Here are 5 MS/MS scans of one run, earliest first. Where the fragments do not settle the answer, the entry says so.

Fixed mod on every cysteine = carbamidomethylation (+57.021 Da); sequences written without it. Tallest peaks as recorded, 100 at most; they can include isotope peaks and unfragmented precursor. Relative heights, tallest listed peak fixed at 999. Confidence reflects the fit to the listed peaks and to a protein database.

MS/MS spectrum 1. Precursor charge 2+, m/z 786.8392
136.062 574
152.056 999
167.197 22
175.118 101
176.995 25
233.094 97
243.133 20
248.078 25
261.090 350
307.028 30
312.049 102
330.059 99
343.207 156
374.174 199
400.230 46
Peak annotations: 175.118 (y1) | 233.094 (a2) | 261.090 (b2) | 343.207 (y3) | 374.174 (b3)
Candidate: MELAGSNTTASS(ph)PAR
Probability: 55%
Lower-ranked matches: MELAGS(ph)NTTASSPAR (10%); MELAGSNTTAS(ph)SPAR (10%); MELAGSNTT(ph)ASSPAR (5%); something unlisted (20%)
Precursor neutral mass: 1571.664 Da

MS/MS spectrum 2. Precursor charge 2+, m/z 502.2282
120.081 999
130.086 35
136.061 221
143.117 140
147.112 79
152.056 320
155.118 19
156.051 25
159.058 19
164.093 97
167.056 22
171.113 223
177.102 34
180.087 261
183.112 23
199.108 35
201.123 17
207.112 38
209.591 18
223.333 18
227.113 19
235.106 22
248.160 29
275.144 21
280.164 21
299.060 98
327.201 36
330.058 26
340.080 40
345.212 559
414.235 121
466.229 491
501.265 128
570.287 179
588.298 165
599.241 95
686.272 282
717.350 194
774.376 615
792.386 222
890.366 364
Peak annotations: 120.081 (imm(F)) | 130.086 (y1-NH3) | 143.117 (a2) | 147.112 (y1) | 171.113 (b2) | 199.108 (int(PT)) | 207.112 (int(FS-CO)) | 235.106 (int(FS)) | 248.160 (y2) | 327.201 (y3-H2O) | 345.212 (y3) | 414.235 (y4-H3PO4) | 588.298 (y6-H3PO4) | 599.241 (y5) | 686.272 (y6) | 792.386 (y8-H3PO4) | 890.366 (y8)
Candidate: LGFSSS(ph)PTK
Probability: 95%
Calculated monoisotopic mass: 1002.4423 Da | Cleavages seen: 7 of 8 | Precursor neutral mass: 1002.442 Da | Order not shown by the fragments: S5-S6

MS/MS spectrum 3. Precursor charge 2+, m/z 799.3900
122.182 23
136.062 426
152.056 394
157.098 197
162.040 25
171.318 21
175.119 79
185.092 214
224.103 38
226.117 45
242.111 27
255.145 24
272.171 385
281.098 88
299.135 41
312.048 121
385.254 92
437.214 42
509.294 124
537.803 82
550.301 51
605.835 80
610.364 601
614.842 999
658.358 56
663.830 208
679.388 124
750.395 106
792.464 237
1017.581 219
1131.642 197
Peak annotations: 157.098 (a2) | 175.119 (y1) | 185.092 (b2) | 224.103 (int(SPG-H2O)) | 226.117 (int(PQ)) | 242.111 (int(SPG)) | 255.145 (y2-NH3) | 272.171 (y2) | 299.135 (int(SPGG)) | 385.254 (y3) | 437.214 (y7-NH3++) | 509.294 (y9-H3PO4++) | 537.803 (y10-H3PO4++) | 550.301 (int(PGGPQL)) | 610.364 (y5) | 614.842 (y12-H3PO4++) | 658.358 (y13-H3PO4++) | 663.830 (y12++) | 679.388 (y6-H3PO4) | 750.395 (precursor-H3PO4++) | 792.464 (y7-H3PO4) | 1017.581 (y9-H3PO4)
Candidate: SPSPGGPQLS(ph)PQLPR
Probability: 99%
Calculated monoisotopic mass: 1596.7661 Da | Cleavages seen: 6 of 14 | Precursor neutral mass: 1596.765 Da | Order not shown by the fragments: S1-P2, P4-S10, P11-Q12

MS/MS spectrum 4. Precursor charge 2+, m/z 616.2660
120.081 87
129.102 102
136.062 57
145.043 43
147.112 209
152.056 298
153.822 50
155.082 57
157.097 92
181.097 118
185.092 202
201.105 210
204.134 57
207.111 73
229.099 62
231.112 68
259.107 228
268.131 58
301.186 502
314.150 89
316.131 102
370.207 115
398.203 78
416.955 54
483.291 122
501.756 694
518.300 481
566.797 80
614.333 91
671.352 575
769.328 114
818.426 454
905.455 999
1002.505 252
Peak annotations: 120.081 (imm(F)) | 129.102 (y1-H2O) | 147.112 (y1) | 155.082 (int(PG)) | 157.097 (int(PS-CO)) | 185.092 (int(PS)) | 201.105 (a2) | 204.134 (y2) | 229.099 (b2) | 301.186 (y3) | 316.131 (b3) | 370.207 (y4-H3PO4) | 483.291 (y5-H3PO4) | 501.756 (y10-H3PO4++) | 614.333 (y6-H3PO4) | 671.352 (y7-H3PO4) | 769.328 (y7) | 818.426 (y8-H3PO4) | 905.455 (y9-H3PO4) | 1002.505 (y10-H3PO4)
Candidate: MPSFGMLS(ph)PGK
Probability: 99%
Calculated monoisotopic mass: 1230.5178 Da | Cleavages seen: 6 of 10 | Precursor neutral mass: 1230.517 Da | Order not shown by the fragments: M1-P2, G5-S8

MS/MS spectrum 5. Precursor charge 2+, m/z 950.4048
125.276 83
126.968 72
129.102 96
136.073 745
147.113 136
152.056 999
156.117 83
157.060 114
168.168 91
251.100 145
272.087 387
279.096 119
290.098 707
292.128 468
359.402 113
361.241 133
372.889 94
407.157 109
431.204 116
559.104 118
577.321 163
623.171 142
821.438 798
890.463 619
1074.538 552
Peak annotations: 129.102 (y1-H2O) | 136.073 (imm(Y)) | 147.113 (y1) | 157.060 (b2-H2O) | 251.100 (int(DY-CO)) | 272.087 (b3-H2O) | 279.096 (int(DY)) | 290.098 (b3) | 292.128 (int(YQ)) | 361.241 (y3) | 407.157 (int(DYQ)) | 577.321 (y5) | 821.438 (y7) | 890.463 (y8-H3PO4) | 1074.538 (y10-H3PO4)
Candidate: SSDYQFPSS(ph)PFTDTLK
Probability: 80%
Lower-ranked matches: SSDYQFPS(ph)SPFTDTLK (10%)
Precursor neutral mass: 1898.795 Da

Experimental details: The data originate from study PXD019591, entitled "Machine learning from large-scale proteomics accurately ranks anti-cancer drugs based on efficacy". The sample analysed here came from Homo sapiens. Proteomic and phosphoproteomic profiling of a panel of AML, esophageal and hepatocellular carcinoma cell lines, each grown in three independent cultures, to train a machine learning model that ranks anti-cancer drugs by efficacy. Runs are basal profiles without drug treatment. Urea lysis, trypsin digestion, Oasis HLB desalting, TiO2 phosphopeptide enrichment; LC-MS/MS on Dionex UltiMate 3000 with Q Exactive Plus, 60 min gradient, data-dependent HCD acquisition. Conditions of this sample: material: cancer cell line. Protein digestion was performed with trypsin. Acquisition instrument: Q Exactive Plus.